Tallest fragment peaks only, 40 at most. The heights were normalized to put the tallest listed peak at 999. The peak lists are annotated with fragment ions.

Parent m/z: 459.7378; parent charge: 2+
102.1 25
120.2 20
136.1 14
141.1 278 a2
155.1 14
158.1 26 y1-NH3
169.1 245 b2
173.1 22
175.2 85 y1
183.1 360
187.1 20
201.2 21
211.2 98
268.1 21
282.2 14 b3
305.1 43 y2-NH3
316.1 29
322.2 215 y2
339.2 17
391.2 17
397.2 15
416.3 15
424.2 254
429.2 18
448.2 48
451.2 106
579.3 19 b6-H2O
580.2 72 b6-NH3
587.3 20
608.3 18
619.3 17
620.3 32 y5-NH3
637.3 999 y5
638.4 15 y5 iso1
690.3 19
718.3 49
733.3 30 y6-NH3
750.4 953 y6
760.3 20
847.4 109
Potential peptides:
  [Gln->pyro-Glu]-QGLDLSFR (0.99)
Mods: cyclisation to pyroglutamate on the N-terminus; Error: +0.4 ppm; Explained intensity: 69%; Bonds covered: 4 of 7; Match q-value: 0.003; Residues the ladder does not order: Q1-G2, D4-S6

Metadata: Spectral libraries for DIA and PRM assays of viral proteins were also generated. The peptides come from proteins digested with trypsin. Instrument for these spectra: Orbitrap Fusion Lumos. Fragment masses are of low resolution, good to about 0.5 m/z.